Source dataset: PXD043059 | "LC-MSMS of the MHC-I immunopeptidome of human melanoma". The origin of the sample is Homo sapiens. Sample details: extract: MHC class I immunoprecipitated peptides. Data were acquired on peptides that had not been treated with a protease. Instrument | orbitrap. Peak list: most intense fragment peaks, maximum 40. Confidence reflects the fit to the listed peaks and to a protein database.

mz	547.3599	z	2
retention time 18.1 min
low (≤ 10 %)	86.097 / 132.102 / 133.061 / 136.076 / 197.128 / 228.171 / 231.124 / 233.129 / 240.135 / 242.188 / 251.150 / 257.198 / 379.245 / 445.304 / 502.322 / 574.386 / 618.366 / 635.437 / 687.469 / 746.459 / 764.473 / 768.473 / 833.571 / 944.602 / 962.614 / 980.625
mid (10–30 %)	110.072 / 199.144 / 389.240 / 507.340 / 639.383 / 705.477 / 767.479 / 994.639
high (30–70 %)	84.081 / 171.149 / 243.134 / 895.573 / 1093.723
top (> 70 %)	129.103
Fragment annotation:
  84.081 immonium K-NH3
  86.097 immonium L/I
  110.072 immonium H
  132.102 y1
  171.149 a2
  199.144 b2
  228.171 b4++
  242.188 int. IK
  243.134 y2-H2O
  251.150 int. HI
  257.198 int. KK
  379.245 int. KHI
  389.240 y3
  502.322 y4
  507.340 int. KKHI
  574.386 b5-H2O
  639.383 y5
  687.469 b6-H2O
  705.477 b6
  767.479 y6
  833.571 b7
  895.573 y7
  944.602 b8-H2O
  962.614 b8
  994.639 y8
Plausible peptides:
1) VVKKHIKEL (confident, 99%)
Modified residues: none
Formula: C51H92N14O12
Monoisotopic mass: 1092.7019 Da
Precursor mass error: +3.0 ppm
Backbone bonds with an ion: 8 of 8
Protein match: Protein regulator of cytokinesis 1 (PRC1, O43663)
Taxon: Homo sapiens